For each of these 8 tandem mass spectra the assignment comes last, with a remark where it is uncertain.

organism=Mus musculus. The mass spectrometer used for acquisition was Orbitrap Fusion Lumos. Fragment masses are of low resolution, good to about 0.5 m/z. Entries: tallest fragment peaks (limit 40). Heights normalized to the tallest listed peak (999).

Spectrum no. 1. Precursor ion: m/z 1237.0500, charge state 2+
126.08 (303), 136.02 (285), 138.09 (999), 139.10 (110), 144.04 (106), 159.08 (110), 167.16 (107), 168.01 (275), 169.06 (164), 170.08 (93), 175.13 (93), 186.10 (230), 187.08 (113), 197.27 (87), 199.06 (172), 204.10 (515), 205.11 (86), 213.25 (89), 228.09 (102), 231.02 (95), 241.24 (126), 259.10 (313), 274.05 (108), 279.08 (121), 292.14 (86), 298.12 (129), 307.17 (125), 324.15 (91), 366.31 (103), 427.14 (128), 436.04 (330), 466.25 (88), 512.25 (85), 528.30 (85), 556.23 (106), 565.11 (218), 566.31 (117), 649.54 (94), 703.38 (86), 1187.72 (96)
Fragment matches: -
Rank 1: none found

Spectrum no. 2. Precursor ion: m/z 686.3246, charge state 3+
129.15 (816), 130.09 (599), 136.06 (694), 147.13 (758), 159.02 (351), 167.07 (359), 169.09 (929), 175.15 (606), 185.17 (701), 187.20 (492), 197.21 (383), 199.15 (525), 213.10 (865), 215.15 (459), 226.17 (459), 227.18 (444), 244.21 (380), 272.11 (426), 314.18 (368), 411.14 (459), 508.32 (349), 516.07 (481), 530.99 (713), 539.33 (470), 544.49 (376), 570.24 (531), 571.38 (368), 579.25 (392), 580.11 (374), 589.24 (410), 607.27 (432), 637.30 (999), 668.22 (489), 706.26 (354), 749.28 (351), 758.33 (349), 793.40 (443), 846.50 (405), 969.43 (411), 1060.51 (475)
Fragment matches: -
Rank 1: none found

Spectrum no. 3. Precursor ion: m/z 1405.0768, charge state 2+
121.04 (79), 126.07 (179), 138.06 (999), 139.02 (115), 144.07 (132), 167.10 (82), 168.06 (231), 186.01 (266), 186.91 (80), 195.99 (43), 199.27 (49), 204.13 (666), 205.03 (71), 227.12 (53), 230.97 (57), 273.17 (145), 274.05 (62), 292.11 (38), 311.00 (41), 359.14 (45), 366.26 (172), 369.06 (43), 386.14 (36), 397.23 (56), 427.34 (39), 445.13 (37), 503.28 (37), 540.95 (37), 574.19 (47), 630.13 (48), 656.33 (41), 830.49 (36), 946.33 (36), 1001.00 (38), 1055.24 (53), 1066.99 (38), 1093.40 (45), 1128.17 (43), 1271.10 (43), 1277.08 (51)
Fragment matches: -
Rank 1: no confident match

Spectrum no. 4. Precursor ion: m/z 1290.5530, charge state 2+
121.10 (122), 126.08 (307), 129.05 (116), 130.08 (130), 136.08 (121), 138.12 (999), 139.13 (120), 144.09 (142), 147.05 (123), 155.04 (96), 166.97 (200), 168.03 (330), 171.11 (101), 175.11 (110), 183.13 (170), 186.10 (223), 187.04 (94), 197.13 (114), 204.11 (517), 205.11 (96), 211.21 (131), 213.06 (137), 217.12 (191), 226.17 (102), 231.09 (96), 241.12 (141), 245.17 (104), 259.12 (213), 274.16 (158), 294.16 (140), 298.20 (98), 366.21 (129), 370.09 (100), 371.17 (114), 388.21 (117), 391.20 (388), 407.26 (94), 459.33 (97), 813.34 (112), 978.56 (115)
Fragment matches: -
Rank 1: unassigned

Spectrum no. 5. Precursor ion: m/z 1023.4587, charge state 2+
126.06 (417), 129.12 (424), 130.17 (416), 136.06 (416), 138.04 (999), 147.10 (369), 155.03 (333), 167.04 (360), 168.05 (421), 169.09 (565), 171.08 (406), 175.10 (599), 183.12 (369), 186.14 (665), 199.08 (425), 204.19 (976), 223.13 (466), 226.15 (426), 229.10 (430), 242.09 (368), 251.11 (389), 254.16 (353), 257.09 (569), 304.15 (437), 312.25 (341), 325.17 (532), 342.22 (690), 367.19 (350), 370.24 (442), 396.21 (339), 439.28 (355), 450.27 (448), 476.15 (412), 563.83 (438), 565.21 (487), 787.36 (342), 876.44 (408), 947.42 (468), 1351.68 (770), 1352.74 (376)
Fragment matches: 129.12 y1-H2O, 136.06 Imm-Y, 147.10 y1, 171.08 b2, 242.09 b3, 370.24 b5, 450.27 y4, 565.21 y5, 876.44 y8-H3PO4, 947.42 y9-H3PO4, 1351.68 y13-H3PO4
Rank 1: LGAGALNPGSYAS[Phospho]LEDTSDK, 0.90
Backbone bonds with an ion: 6 of 19
Order taken from the database: L1-G2, G4-A5, L6-E15, T17-D19

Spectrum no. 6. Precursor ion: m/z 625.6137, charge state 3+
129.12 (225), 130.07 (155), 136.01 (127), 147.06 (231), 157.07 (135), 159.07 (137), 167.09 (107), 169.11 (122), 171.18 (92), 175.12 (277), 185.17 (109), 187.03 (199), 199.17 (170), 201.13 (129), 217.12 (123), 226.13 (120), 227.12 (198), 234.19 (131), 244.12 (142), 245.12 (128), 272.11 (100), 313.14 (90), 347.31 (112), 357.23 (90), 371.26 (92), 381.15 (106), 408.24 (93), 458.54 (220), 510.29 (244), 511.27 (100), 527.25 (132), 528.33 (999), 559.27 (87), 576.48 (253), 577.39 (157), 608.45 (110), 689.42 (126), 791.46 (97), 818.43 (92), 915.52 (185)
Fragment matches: 129.12 y1-H2O, 147.06 y1, 159.07 a2, 169.11 b2-H2O, 187.03 b2, 217.12 y2-NH3, 234.19 y2, 347.31 y3, 458.54 y8^2, 528.33 b5, 559.27 y5-NH3, 576.48 y5, 689.42 y6, 818.43 y7, 915.52 y8
Rank 1: VSS[Phospho]SSSESEPELTQLSK, 0.20; VSSSS[Phospho]SESEPELTQLSK, 0.20; VSSS[Phospho]SSESEPELTQLSK, 0.15; VSSSSSES[Phospho]EPELTQLSK, 0.15; anything else, 0.30
Positional isomers that this scan does not fully resolve.

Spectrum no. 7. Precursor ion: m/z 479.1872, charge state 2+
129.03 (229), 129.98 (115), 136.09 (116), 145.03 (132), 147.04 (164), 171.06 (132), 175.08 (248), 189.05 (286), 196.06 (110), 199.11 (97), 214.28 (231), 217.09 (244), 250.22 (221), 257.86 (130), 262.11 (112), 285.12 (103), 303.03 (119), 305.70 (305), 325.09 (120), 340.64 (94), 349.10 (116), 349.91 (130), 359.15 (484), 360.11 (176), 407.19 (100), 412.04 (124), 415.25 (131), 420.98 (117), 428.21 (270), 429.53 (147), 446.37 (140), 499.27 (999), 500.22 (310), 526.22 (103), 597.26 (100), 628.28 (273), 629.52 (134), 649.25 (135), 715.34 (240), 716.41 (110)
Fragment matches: 145.03 b2, 175.08 y1, 262.11 y2, 359.15 y3, 407.19 y7^2, 428.21 y4-H3PO4, 499.27 y5-H3PO4, 500.22 y5-H3PO4 isotope, 526.22 y4, 597.26 y5, 628.28 y6-H3PO4, 715.34 y7-H3PO4, 716.41 y7-H3PO4 isotope
Rank 1: GSSEAS[Phospho]PSR, 0.98
Backbone bonds with an ion: 6 of 8
Order taken from the database: G1-S2, S3-E4

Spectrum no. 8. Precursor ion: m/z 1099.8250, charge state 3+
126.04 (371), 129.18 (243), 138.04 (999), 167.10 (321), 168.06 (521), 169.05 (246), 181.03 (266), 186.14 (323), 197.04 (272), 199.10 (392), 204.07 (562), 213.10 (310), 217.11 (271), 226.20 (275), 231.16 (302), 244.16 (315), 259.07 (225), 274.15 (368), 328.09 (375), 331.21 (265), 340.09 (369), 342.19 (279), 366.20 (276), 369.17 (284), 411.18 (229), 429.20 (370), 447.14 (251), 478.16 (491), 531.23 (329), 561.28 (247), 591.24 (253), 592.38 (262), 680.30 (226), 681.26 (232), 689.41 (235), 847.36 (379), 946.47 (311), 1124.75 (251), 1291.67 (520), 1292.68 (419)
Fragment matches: -
Rank 1: unassigned